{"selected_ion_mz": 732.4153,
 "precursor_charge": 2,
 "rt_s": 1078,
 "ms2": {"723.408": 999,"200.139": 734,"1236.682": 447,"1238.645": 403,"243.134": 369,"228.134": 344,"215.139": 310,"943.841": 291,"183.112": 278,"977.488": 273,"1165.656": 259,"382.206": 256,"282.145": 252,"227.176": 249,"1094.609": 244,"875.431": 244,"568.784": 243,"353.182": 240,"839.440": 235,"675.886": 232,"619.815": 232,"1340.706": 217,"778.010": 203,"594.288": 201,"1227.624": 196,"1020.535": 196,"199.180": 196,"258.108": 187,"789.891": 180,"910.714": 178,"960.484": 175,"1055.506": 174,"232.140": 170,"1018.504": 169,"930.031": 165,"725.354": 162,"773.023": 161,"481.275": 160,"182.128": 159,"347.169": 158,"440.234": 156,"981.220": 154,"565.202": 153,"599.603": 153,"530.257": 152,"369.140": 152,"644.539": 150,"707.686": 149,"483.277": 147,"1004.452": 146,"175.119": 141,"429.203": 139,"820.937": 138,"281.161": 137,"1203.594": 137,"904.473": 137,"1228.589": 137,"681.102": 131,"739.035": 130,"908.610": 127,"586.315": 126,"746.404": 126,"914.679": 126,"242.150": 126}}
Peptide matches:
  QVAASTAQLLVAC[Carbamidomethyl]K[Label:2H(4)], low, 50%
Measured neutral mass: 1462.816 Da
Labelled peaks:
- a2, 200.14
- b2, 228.13
- internal VAA, 242.15
- b3-H2O, 281.16
- b3-NH3, 282.15
- b4-NH3, 353.18
- y3, 382.21
- y4, 481.28
- prec-H2O++, 723.41
- y10, 1094.61
- y11, 1165.66
- y12, 1236.68

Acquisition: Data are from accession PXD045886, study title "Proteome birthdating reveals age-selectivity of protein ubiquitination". The analysed material came from Homo sapiens. Conditions of this sample: treatment: vehicle (DMSO). Proteins were cut into peptides with trypsin. The peptide ions were fragmented by HCD; the mass spectrometer was Orbitrap Fusion Lumos.